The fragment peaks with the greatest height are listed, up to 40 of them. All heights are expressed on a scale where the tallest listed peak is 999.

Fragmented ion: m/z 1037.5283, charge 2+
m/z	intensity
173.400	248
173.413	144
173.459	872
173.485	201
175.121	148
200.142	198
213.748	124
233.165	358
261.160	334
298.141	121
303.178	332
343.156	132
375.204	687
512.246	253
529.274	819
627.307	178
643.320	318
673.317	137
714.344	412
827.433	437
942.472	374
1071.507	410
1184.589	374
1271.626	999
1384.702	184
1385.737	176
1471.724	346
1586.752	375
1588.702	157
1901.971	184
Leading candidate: IFNIDSLSLEDIANPEQR
How sure: very strong
Could also be: none
Modified residues: none
Monoisotopic mass: 2073.0378 Da
Error: +2.0 ppm
Matched intensity: 75%
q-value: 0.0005
Organism: Fusobacterium nucleatum
Order taken from the database: I1-F2, P15-E16
What each peak is: y1 175.121; a2 233.165; b2 261.160; y2 303.178; b3 375.204; y4-NH3 512.246; y4 529.274; y11-H2O²⁺ 627.307; y5 643.320; b6-NH3 673.317; y6 714.344; y7 827.433; y8 942.472; y9 1071.507; y10 1184.589; y11 1271.626; y12 1384.702; y13 1471.724; y14 1586.752

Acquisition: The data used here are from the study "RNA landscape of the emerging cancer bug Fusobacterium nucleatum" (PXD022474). The sample derives from Fusobacterium nucleatum subsp. nucleatum ATCC 23726. The sample: strain: ATCC 23726. Digestion: trypsin. Run on Orbitrap Fusion, fragmented with HCD.